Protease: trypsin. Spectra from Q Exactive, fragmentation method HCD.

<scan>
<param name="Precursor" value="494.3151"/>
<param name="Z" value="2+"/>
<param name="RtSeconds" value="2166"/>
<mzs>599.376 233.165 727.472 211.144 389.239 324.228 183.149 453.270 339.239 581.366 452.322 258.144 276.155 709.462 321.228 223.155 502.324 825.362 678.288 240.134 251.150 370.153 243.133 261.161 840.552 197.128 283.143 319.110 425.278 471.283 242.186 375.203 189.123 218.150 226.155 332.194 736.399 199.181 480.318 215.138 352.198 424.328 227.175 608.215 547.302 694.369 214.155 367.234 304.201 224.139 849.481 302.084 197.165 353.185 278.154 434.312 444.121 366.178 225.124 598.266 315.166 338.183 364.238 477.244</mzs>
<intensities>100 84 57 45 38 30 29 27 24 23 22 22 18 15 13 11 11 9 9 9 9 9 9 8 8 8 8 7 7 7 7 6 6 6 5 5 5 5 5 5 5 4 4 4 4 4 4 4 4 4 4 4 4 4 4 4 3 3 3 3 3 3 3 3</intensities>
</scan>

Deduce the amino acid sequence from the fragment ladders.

The precursor at m/z 494.3151, charge 2+, has a neutral mass of 986.616 Da.

y series, read from the C-terminus, beginning at water plus a proton (19.018):
y2 276.155: +257.137 = a gap that fits E + K, or R + T (order open)
y3 389.239: +113.084 = L/I
y4 502.324: +113.085 = L/I
y5 599.376: +97.052 = P
y6 727.472: +128.096 = K
y7 840.552: +113.080 = L/I
From the last y ion to the intact peptide (MH+): 147.07 = F

Reading, N- to C-terminus: FLKPLL<gap 257.137> (unresolved stretches are given as masses). Mass does not tell L from I, so L stands for either.

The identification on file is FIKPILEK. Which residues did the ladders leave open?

Gap 257.137 -> EK (257.138)
The peptide's calculated mass is 986.616 Da.

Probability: 99%
Marked peaks:
599.38  y5
233.17  a2
727.47  y6
211.14  internal PI
389.24  y3
324.23  internal PIL
183.15  internal PI-CO
453.27  internal PILE
339.24  internal IKP
581.37  y5-H2O
452.32  internal IKPI
258.14  y2-H2O
276.16  y2
709.46  y6-H2O
502.32  y4
243.13  internal LE
261.16  b2
840.55  y7
242.19  internal IK
226.16  internal KP
199.18  internal IL-CO
215.14  internal LE-CO
227.18  internal IL
225.12  internal LE-H2O
364.24  y6²⁺